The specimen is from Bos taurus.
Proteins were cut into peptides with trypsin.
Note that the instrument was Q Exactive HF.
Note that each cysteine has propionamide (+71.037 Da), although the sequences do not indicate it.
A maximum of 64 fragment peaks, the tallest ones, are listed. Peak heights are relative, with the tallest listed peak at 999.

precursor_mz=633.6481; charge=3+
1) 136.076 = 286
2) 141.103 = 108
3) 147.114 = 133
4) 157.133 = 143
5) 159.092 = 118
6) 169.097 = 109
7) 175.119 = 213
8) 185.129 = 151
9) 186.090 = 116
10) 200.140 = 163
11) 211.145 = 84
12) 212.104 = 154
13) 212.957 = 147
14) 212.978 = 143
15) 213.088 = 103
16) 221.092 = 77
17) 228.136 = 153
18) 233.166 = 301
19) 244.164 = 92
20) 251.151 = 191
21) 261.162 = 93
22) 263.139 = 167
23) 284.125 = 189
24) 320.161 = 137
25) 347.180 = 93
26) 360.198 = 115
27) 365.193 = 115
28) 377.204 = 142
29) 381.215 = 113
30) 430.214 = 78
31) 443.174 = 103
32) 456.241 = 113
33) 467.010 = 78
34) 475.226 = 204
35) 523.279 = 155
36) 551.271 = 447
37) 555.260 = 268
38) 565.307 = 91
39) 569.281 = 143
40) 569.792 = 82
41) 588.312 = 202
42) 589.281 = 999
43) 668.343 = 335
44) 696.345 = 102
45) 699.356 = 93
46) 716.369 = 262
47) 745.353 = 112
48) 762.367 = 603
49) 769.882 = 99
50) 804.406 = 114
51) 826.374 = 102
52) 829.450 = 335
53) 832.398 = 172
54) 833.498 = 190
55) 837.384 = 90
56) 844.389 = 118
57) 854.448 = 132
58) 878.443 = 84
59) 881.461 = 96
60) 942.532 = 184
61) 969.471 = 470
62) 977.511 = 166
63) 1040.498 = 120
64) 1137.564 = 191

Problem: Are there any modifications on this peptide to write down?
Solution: No, nothing to report.

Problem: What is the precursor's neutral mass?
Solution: 1897.922 Da, the result of (m/z minus 1.00728) times 3.

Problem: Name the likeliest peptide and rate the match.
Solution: HLNWPNPADSVICSFK 0.99

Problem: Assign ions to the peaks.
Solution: 147.114 y1, 159.092 imm W, 251.151 b2, 284.125 internal-PAD, 347.180 b3-H2O, 365.193 b3, 381.215 y3, 430.214 b7++, 523.279 a4, 551.271 b4, 555.260 y4, 569.281 y10++, 668.343 y5, 745.353 b6-NH3, 762.367 b6, 854.448 y7, 969.471 y8, 1040.498 y9, 1137.564 y10

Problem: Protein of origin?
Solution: Sushi domain containing 2 (SUSD2, F1MSE7), residues 108 to 123.

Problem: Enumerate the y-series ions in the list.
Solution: y1, y3, y4, y5, y7, y8, y9 and y10.

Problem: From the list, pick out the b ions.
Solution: b2, b3, b4, b6 and b7.